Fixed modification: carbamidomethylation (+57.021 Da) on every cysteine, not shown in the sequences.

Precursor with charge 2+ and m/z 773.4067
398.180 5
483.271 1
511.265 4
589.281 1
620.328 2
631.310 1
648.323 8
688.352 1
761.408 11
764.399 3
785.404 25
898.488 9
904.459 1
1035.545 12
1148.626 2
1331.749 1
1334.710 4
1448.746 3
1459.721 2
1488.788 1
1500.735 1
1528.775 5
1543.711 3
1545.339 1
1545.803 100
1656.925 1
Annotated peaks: y5 589.28; y6 688.35; y7 785.40; y8 898.49; y9 1035.55; y10 1148.63; y11 1334.71; y12 1448.75; b3 398.18; b4 511.27; b5 648.32; b6 761.41; a4 483.27; a5 620.33; precursor-H2O²⁺ 764.40; precursor 1545.80
Best candidate: PNWLHLPVGYHGR
Assignment confidence: very high, 99%
Modifications: none
Formula: C73H104N22O16
Monoisotopic mass: 1544.8001 Da
Cleavages seen: 8 of 12
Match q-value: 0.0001
Protein match: Fumarylacetoacetase (Fah, P35505)
Protein's organism: Mus musculus
Precursor neutral mass: 1544.799 Da
Cleavage: one end was not made by the enzyme

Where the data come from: This sample is of Mus musculus origin. Sample details: treatment: proximity-dependent biotinylation of Lima1 interactors; extract: anti-biotin antibody enrichment of biotinylated peptides. Cleavage enzyme: trypsin. The instrument in this experiment was timsTOF Pro. Processing: isotope clusters collapsed and converted to charge 1; other peaks left as measured.